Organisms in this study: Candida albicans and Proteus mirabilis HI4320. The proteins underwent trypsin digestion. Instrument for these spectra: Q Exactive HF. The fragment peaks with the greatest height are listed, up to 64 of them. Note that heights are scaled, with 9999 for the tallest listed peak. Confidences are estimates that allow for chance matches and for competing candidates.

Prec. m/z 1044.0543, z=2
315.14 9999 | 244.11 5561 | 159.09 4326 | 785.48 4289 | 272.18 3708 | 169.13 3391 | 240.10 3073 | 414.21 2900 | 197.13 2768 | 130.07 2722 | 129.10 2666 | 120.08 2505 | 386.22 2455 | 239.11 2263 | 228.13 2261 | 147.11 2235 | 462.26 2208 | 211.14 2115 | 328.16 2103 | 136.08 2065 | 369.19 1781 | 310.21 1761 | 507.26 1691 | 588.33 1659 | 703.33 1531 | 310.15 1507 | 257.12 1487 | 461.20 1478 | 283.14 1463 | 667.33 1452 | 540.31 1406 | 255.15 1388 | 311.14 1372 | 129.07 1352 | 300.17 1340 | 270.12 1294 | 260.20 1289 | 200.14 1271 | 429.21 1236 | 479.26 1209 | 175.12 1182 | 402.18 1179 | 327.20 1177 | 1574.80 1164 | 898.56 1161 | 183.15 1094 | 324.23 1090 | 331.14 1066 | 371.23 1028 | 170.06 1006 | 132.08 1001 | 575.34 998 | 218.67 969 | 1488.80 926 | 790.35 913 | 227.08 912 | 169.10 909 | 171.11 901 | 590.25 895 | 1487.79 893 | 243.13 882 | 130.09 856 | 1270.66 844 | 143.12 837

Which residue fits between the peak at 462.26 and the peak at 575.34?
It works out to 113.08, which fits leucine or isoleucine (L/I) (residue mass 113.08).

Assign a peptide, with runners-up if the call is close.
* WGAVVSPTFDELPIISEVK | confident

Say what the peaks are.
120.08 imm(F), 129.10 y1-H2O, 130.09 y1-NH3, 147.11 y1, 159.09 imm(W), 228.13 internal-GAV, 244.11 b2, 315.14 b3, 324.23 internal-LPI, 327.20 internal-GAVV, 386.22 a4, 414.21 b4, 461.20 internal-PTFD, 462.26 y4, 575.34 y5, 590.25 internal-PTFDE, 703.33 internal-PTFDEL, 785.48 y7, 898.56 y8, 1487.79 y13, 1488.80 y13 iso1

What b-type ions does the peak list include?
b2, b3 and b4.

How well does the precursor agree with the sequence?
The computed m/z is 1044.0566; the error is therefore -2.2 ppm.

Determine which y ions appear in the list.
y1, y4, y5, y7, y8 and y13.